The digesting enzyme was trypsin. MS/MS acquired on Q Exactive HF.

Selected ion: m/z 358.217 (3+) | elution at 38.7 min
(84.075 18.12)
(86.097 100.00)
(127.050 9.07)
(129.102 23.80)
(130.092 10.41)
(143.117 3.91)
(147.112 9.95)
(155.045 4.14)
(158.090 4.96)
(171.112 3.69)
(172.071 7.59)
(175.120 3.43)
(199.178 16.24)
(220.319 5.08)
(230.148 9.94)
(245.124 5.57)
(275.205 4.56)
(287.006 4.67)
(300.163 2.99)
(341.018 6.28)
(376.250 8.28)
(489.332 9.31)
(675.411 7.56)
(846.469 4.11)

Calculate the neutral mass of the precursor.
1071.629 Da [(m/z − 1.00728) × 3].

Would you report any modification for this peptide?
None.

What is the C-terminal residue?
The residue is lysine (K).

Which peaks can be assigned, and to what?
147.11 y1; 275.21 y2; 376.25 y3; 489.33 y4; 675.41 y6; 846.47 y8; 129.10 y1-H2O; 199.18 a2; 143.12 int LG-CO; 171.11 int LG; 172.07 int GN; 230.15 int TK; 86.10 imm. L/I

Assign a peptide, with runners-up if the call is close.
* ILGNGELTKK (firm)